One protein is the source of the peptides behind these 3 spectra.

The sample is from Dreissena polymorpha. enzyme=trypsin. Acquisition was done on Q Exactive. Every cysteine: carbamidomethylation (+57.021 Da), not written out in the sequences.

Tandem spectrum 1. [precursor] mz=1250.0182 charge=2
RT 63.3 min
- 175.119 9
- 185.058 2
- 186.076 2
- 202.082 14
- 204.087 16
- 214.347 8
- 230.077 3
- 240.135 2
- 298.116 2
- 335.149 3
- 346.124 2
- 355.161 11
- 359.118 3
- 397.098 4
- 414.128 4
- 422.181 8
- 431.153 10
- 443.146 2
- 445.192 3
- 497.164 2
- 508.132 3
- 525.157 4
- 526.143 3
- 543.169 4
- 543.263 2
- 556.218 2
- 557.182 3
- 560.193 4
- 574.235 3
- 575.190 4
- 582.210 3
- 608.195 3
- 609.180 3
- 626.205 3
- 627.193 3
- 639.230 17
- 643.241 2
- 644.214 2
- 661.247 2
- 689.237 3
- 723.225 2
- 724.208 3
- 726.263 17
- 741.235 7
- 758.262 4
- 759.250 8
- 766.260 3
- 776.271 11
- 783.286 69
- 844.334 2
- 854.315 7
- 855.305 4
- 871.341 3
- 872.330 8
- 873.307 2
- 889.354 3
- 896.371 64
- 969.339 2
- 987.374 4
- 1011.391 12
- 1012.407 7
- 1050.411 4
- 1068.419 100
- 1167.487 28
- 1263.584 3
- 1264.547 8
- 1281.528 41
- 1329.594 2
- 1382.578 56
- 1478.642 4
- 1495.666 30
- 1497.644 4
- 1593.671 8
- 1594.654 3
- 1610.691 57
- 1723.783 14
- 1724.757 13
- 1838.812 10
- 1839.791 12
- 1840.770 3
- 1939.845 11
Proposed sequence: SNNDETDIDLTNVGDIGSGCSCR, probability 0.99
Peak annotations:
- y1, 175.119
- b2-NH3, 185.058
- b2, 202.082
- internal-ND, 230.077
- b3-H2O, 298.116
- y2, 335.149
- internal-DET, 346.124
- internal-NDE, 359.118
- b4-NH3, 414.128
- y3, 422.181
- b4, 431.153
- internal-TDID, 445.192
- b5-NH3, 543.169
- b5, 560.193
- y4, 582.210
- y5, 639.230
- b6-NH3, 644.214
- b6, 661.247
- y6, 726.263
- b7-H2O, 758.262
- b7-NH3, 759.250
- y7-NH3, 766.260
- b7, 776.271
- y7, 783.286
- b8-H2O, 871.341
- b8-NH3, 872.330
- b8, 889.354
- y8, 896.371
- y9, 1011.391
- y10-H2O, 1050.411
- y10, 1068.419
- y11, 1167.487
- y12, 1281.528
- y13, 1382.578
- y14-NH3, 1478.642
- y14, 1495.666
- y15-NH3, 1593.671
- y15, 1610.691
- y16, 1723.783
- y17, 1838.812
- y18, 1939.845

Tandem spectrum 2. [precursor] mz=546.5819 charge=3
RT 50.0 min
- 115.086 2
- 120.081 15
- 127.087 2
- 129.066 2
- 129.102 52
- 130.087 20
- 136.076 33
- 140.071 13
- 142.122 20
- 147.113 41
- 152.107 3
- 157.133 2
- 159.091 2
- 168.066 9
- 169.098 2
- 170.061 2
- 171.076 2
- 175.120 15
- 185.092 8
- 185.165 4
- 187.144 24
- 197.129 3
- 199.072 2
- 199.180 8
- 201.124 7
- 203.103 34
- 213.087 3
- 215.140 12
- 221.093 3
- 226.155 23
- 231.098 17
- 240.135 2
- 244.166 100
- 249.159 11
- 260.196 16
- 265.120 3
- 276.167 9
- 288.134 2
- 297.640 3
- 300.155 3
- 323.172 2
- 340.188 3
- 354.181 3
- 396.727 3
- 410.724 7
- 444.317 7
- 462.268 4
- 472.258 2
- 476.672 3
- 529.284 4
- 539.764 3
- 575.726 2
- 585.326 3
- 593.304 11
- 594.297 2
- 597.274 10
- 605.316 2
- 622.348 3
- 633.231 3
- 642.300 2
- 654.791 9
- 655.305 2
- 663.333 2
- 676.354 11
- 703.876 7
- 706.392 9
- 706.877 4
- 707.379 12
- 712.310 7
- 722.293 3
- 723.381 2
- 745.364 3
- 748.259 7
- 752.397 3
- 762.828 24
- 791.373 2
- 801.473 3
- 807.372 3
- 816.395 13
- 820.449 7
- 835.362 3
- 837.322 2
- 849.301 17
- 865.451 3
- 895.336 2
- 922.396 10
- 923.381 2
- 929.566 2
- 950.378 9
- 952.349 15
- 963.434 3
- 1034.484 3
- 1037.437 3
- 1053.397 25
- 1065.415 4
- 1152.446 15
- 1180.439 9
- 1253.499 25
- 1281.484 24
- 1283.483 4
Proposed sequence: ITDDDRMDFGPMPK, probability 0.99
Peak annotations:
- imm F, 120.081
- y1-H2O, 129.102
- y1-NH3, 130.087
- y1, 147.113
- a2, 187.144
- b2-H2O, 197.129
- b2, 215.140
- y2-H2O, 226.155
- y2, 244.166
- y4, 472.258
- y5, 529.284
- y9++, 539.764
- y10++, 597.274
- y11++, 654.791
- y6, 676.354
- y12++, 712.310
- y13++, 762.828
- y7, 791.373

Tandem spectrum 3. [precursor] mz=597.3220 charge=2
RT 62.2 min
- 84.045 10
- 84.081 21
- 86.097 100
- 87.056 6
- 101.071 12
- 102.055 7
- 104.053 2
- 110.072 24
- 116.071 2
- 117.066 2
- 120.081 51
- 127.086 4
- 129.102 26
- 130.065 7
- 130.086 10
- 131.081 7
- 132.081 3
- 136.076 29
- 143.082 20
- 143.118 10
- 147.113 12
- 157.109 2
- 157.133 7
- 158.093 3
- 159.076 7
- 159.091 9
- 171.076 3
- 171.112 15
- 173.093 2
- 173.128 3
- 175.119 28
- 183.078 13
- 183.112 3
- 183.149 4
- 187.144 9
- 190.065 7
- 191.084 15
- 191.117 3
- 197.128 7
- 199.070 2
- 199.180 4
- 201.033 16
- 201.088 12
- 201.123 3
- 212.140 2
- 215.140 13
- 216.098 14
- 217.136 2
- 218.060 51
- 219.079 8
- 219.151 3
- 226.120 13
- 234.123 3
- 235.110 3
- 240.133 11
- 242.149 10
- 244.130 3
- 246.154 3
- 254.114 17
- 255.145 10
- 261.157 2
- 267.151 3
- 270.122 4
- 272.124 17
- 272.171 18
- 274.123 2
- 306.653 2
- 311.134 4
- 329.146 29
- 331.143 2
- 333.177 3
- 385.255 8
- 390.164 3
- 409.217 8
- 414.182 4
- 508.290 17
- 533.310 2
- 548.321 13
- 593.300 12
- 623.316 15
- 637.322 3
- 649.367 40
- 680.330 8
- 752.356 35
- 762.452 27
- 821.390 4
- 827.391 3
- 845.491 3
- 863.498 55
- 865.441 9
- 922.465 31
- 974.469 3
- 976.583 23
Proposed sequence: GCITLTYLPR, probability 0.99
Peak annotations:
- imm L/I, 86.097
- imm Y, 136.076
- y1-H2O, 157.109
- y1-NH3, 158.093
- y1, 175.119
- internal-IT-CO, 187.144
- a2, 190.065
- internal-IT-H2O, 197.128
- internal-IT, 215.140
- b2, 218.060
- y2-NH3, 255.145
- y2, 272.171
- internal-CI, 274.123
- b3, 331.143
- y3, 385.255
- b4-H2O, 414.182
- y4, 548.321
- y5, 649.367
- y6, 762.452
- y7-H2O, 845.491
- y7, 863.498
- b8, 922.465
- y8, 976.583

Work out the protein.
DUF4773 domain-containing protein (DPMN_181113, A0A9D4DBQ6).

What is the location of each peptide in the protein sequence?
SNNDETDIDLTNVGDIGSGCSCR (80-102), GCITLTYLPR (129-138), ITDDDRMDFGPMPK (230-243).

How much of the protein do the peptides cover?
47/311 residues (15%).